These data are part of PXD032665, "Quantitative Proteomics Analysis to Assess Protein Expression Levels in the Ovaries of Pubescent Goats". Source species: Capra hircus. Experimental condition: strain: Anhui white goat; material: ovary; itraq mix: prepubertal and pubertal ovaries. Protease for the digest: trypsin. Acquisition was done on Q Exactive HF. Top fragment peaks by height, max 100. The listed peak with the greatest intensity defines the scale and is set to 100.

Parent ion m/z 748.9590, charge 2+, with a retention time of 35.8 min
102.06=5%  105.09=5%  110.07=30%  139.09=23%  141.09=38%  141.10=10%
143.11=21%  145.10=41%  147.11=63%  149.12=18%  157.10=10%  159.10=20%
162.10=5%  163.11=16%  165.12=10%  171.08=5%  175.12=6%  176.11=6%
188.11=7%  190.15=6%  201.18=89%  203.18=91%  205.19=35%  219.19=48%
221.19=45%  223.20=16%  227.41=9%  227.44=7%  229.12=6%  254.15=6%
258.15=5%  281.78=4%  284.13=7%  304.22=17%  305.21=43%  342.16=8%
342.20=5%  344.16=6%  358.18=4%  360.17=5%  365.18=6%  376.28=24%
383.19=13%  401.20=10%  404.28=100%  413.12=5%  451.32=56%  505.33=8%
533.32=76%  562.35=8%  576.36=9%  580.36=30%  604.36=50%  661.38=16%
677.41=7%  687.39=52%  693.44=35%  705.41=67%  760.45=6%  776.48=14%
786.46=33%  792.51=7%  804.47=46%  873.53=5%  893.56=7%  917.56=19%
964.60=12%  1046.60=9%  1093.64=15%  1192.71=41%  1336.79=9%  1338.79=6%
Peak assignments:
451.32: y1 +K(+304.21)
580.36: y2 +E
693.44: y3 +I
792.51: y4 +V
893.56: y5 +T
964.60: y6 +A
1093.64: y7 +E
404.28: b1 +(+304.21)-V
533.32: b2 +E
604.36: b3 +A
705.41: b4 +T
804.47: b5 +V
917.56: b6 +I
1046.60: b7 +E
562.35: y2-H2O
687.39: b4-H2O
786.46: b5-H2O
376.28: a1
505.33: a2
576.36: a3
677.41: a4
776.48: a5
401.20: internal EATV
102.06: immonium E
Interpretation: (+304.21)-VEATVIEK(+304.21)
Chance of being right: 99%
Mods: an iTRAQ 8-plex tag on the N-terminus and an iTRAQ 8-plex tag on K8
Mass error: -2.5 ppm
Matched intensity: 44%
Precursor neutral mass: 1495.903 Da
Order not fixed by the main ion series: none